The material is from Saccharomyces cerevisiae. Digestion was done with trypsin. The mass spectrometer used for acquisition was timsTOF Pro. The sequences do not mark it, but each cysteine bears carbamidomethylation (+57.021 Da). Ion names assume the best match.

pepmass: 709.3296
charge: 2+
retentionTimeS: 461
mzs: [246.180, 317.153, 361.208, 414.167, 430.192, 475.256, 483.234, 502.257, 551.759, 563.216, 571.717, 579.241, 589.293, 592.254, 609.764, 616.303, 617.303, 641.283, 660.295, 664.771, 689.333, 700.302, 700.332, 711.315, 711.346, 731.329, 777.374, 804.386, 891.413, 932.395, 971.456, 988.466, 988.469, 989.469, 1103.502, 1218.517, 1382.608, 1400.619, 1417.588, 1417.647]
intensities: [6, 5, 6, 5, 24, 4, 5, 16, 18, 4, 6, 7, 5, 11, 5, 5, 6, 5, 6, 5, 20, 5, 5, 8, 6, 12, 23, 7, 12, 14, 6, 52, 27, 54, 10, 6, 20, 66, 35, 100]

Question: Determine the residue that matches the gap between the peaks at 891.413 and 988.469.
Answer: The distance between the peaks is 97.056, which fits the residue mass of proline (P), 97.053.

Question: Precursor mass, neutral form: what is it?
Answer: The calculation (m/z − 1.00728) × 2 returns 1416.645 Da.

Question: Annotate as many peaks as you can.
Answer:
  246.180 y2 +VK
  361.208 y3 +D
  475.256 y4 +N
  589.293 y5 +N
  777.374 y7 +ST
  891.413 y8 +N
  988.469 y9 +P
  551.759 y10^2 +N
  430.192 b4
  641.283 b6 +PN
  700.332 parent-H2O^2
  1417.647 parent

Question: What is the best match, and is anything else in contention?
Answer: SLDNPNSTNNDVK
ID confidence: 0.99
Competing matches: n/a